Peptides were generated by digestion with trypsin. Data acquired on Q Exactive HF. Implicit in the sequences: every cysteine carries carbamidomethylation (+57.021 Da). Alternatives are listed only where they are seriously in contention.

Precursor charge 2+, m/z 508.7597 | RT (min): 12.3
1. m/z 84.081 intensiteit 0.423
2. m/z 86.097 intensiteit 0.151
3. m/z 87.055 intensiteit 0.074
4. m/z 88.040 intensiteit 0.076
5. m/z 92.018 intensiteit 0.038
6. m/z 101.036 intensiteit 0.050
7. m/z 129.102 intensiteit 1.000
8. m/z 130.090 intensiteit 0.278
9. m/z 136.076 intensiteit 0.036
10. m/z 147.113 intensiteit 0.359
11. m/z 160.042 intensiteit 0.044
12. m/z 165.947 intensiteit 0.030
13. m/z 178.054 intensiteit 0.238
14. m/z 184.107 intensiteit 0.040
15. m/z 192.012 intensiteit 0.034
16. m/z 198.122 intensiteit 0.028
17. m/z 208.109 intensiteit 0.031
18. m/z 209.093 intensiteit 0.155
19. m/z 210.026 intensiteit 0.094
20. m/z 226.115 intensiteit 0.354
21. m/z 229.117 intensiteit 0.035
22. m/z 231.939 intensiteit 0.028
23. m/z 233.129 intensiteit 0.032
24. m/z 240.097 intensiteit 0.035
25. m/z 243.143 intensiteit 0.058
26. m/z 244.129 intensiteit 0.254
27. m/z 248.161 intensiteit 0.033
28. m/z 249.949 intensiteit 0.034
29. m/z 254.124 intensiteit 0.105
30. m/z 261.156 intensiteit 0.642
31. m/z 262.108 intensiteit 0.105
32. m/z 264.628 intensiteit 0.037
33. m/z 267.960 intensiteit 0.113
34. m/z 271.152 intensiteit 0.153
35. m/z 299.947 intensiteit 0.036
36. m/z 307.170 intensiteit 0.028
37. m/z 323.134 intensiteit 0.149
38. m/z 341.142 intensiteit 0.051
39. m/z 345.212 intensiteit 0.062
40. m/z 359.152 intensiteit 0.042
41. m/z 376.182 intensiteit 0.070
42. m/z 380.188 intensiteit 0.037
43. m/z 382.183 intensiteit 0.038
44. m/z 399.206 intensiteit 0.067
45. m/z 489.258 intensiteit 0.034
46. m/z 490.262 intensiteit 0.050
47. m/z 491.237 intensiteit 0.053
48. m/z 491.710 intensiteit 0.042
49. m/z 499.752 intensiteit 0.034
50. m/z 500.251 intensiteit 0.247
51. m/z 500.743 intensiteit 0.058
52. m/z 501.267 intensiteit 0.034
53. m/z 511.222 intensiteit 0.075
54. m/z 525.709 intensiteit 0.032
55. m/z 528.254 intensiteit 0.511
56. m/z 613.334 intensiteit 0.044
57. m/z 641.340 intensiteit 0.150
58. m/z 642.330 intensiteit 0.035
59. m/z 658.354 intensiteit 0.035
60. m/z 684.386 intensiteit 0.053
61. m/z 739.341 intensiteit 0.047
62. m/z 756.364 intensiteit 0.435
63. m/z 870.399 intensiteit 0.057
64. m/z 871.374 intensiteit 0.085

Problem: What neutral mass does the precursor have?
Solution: The calculation (m/z − 1.00728) × 2 returns 1015.505 Da.

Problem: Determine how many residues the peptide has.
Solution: It has 8 residues.

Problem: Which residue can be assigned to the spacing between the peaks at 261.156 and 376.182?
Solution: The residue mass of aspartate (D) is 115.027, which matches the gap of 115.026.

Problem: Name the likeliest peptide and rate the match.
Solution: NRQEIDNK
How sure: near certain, 99%

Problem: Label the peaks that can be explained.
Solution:
K-NH3 immonium: 84.081
L/I immonium: 86.097
a1: 87.055
D immonium: 88.040
y1-H2O: 129.102
y1: 147.113
internal ID: 229.117
y2-NH3: 244.129
b2-NH3: 254.124
y2: 261.156
b4++: 264.628
b2: 271.152
y3-NH3: 359.152
y3: 376.182
b3-NH3: 382.183
b3: 399.206
precursor-H2O++: 499.752
precursor-NH3++: 500.251
b4-NH3: 511.222
b4: 528.254
b5: 641.340
b6-NH3: 739.341
b6: 756.364
b7: 870.399

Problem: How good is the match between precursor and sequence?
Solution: From the calculated m/z, 508.7596, an error of +0.2 ppm follows.